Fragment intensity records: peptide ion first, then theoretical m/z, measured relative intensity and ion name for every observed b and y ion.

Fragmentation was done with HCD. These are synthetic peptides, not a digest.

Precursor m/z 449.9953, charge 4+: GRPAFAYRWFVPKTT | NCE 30
120.0655 116 y1
214.1299 100 b2
221.1132 77 y2
223.6341 103 y4^2+
265.1477 51 b5^2+
300.6663 124 b6^2+
349.2082 50 y3
382.2197 431 b4
446.2609 692 y4
460.2485 279 b8^2+
529.2881 265 b5
545.3293 21 y5
553.2881 306 b9^2+
599.3244 73 y9^2+
600.3253 86 b6
626.8223 999 b10^2+
634.8430 73 y10^2+
676.3566 59 b11^2+

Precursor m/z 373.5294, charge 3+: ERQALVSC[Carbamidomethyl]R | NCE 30
175.1190 309 y1
207.6084 35 b3^2+
211.5945 20 y3^2+
243.1270 51 b4^2+
286.1510 69 b2
335.1496 96 y2
414.2096 284 b3
422.1816 999 y3
485.2467 740 b4
521.2501 785 y4
598.3307 418 b5
634.3341 65 y5
697.3992 13 b6

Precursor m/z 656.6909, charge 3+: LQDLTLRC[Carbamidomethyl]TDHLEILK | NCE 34
147.1128 999 y1
187.1441 171 y3^2+
242.1499 425 b2
260.1969 491 y2
357.1768 178 b3
373.2809 150 y3
502.3235 104 y4
677.3326 394 b11^2+
699.3821 137 y11^2+
749.9059 127 y12^2+
752.4665 156 y6
798.3959 478 b13^2+
806.4480 261 y13^2+
854.9380 99 b14^2+
863.9614 682 y14^2+
927.9907 314 y15^2+
968.5411 132 y8
1216.5990 74 b10

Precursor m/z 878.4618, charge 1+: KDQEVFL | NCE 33
132.1019 10 y1
244.1292 715 b2
279.1703 158 y2
372.1878 366 b3
378.2387 21 y3
501.2303 646 b4
600.2988 999 b5
635.3399 26 y5
747.3672 380 b6

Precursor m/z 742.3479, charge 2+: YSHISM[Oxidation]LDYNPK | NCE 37
147.1128 195 y1
244.1656 999 y2
251.1026 54 b2
358.2085 209 y3
368.1602 9 b6^2+
388.1616 919 b3
482.2157 19 b8^2+
501.2456 164 b4
521.2719 252 y4
588.2776 67 b5
617.3002 34 y10^2+
636.2988 77 y5
660.8163 16 y11^2+
735.3130 50 b6
749.3828 60 y6
848.3971 33 b7
896.4182 14 y7
963.4241 71 b8
983.4503 127 y8
1096.5343 38 y9
1126.4874 12 b9

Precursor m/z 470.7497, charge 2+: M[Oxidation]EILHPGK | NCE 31
147.1128 104 y1
204.1343 169 y2
276.1686 6 y5^2+
277.0853 193 b2
301.1870 999 y3
332.7107 22 y6^2+
390.1693 236 b3
397.2320 4 y7^2+
397.6969 5 b7^2+
438.2459 142 y4
503.2534 74 b4
551.3300 196 y5
640.3123 65 b5
664.4141 232 y6
793.4567 88 y7

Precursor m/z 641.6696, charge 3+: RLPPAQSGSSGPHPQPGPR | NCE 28
175.1190 57 y1
270.1924 68 b2
326.1823 68 y6^2+
426.2459 258 y4
443.2381 67 y8^2+
471.7488 79 y9^2+
515.2649 64 y10^2+
535.3351 54 b5
636.8258 985 b13^2+
651.3573 999 y6
663.3937 67 b6
685.3522 45 b14^2+
749.3815 436 b15^2+
788.4162 60 y7
827.4083 450 y17^2+
883.9503 169 y18^2+
885.4689 120 y8
942.4904 63 y9
981.5112 67 b10
1029.5225 61 y10
1038.5327 134 b11

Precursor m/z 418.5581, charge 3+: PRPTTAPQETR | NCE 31
175.1190 187 y1
254.1611 145 b2
276.1666 161 y2
312.6768 66 b6^2+
315.6639 999 y5^2+
405.2092 246 y3
533.2678 382 y4
553.3093 305 b5
624.3464 463 b6
630.3206 746 y5

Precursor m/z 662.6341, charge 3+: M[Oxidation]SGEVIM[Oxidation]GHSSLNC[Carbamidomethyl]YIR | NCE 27
175.1190 44 y1
235.0747 342 b2
292.0962 33 b3
421.1388 105 b4
451.2664 35 y3
575.2771 110 y9^2+
603.7878 205 y10^2+
611.2970 93 y4
677.3055 510 y11^2+
725.3399 232 y5
733.8476 811 y12^2+
783.3818 786 y13^2+
838.4240 47 y6
847.9031 185 y14^2+
876.4138 999 y15^2+
919.9298 578 y16^2+
925.4560 313 y7
1012.4880 336 y8
1149.5470 45 y9
1206.5684 165 y10

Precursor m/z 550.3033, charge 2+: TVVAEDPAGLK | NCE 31
147.1128 999 y1
201.1234 340 b2
260.1969 996 y2
300.1918 53 b3
371.2289 270 b4
388.2554 599 y4
615.2985 85 b6
712.3512 363 b7
729.3777 123 y7
840.4098 335 b9
953.4938 153 b10

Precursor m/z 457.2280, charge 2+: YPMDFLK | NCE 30
147.1128 131 y1
260.1969 56 y2
261.1234 41 b2
375.6964 999 y6^2+
407.2653 109 y3
507.1908 14 b4
522.2922 161 y4
653.3327 417 y5
750.3855 639 y6

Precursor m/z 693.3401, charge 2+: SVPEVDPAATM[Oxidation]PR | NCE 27
175.1190 1 y1
187.1077 21 b2
272.1717 13 y2
284.1605 3 b3
380.1945 20 y7^2+
413.2031 9 b4
419.2071 7 y3
437.7080 4 y8^2+
487.2422 2 y9^2+
512.2715 7 b5
520.2548 16 y4
551.7635 2 y10^2+
591.2919 41 y5
600.2899 999 y11^2+
627.2985 3 b6
649.8241 3 y12^2+
662.3290 16 y6
759.3818 276 y7
874.4088 132 y8
973.4772 94 y9
1102.5198 23 y10
1199.5725 51 y11

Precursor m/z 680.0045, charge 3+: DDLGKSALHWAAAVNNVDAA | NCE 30
161.0921 243 y2
231.0612 33 b2
276.1190 80 y3
344.1452 77 b3
469.2405 41 b9^2+
529.2617 42 b5
562.2802 53 b10^2+
597.7988 175 b11^2+
633.3173 319 b12^2+
668.8359 999 b13^2+
718.3701 598 b14^2+
775.3915 630 b15^2+
800.4149 59 b8
819.4233 49 y16^2+
832.4130 768 b16^2+
881.9472 100 b17^2+
937.4738 75 b9
939.4607 127 b18^2+

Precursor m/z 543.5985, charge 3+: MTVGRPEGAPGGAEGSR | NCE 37
175.1190 85 y1
233.0954 130 b2
262.1510 11 y2
319.1725 211 y3
365.6776 378 y8^2+
389.1853 3 b4
448.2150 84 y4
450.2238 8 b9^2+
519.2521 52 y5
527.2609 5 b11^2+
542.7545 42 y12^2+
545.2864 54 b5
576.2736 203 y6
591.2902 8 b13^2+
620.8051 22 y13^2+
633.2951 667 y7
649.3158 419 y14^2+
698.8500 999 y15^2+
730.3478 402 y8
749.3738 906 y16^2+
771.3818 30 b7
801.3849 29 y9
828.4033 89 b8
858.4064 87 y10
899.4404 228 b9
987.4490 14 y11
1053.5146 5 b11
1084.5018 199 y12
1110.5360 4 b12
1181.5731 4 b13
1240.6029 5 y13